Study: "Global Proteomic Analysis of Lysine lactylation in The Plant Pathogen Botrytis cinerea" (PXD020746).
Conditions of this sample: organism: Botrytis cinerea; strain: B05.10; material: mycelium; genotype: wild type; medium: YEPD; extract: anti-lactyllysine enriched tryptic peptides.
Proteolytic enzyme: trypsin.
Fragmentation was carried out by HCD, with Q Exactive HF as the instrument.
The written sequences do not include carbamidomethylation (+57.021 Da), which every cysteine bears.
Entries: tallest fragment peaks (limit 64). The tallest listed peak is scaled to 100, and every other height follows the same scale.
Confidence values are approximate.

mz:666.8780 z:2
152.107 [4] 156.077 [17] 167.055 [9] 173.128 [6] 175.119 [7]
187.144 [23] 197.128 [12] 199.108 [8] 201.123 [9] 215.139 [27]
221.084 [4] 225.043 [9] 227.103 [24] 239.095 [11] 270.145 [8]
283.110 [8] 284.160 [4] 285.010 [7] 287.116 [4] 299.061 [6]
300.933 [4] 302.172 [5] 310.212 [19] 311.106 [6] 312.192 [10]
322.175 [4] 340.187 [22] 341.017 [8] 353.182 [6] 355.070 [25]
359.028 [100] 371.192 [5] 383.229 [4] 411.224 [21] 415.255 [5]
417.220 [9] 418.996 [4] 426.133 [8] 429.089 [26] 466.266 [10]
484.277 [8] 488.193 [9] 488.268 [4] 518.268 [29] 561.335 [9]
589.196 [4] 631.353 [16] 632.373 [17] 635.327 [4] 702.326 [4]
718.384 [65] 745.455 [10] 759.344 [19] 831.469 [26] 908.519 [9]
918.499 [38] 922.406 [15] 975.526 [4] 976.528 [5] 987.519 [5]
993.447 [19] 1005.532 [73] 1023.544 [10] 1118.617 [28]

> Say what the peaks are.
y1 +R (175.119); y3 +NQ (417.220); y4 +T (518.268); y5 +I (631.353); y6 +S (718.384); y7 +L (831.469); y8 +S (918.499); y9 +S (1005.532); y10 +I (1118.617); b2 +LT (215.139); b4 +IS (415.255); y9-18 (987.519); b2-18 (197.128); b3-18 (310.212); b5-18 (484.277); a2 (187.144); internal-IS-28 (173.128); internal-IS (201.123); internal-TIS-18 (284.160); internal-TIS (302.172)

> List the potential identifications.
LTISSLSITNQR
Probability correct: 99%

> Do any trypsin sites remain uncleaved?
None were missed.

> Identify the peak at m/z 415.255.
m/z 415.255 corresponds to b4, i.e. the first 4 residues (LTIS), charge 1+.

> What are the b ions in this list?
b2 and b4.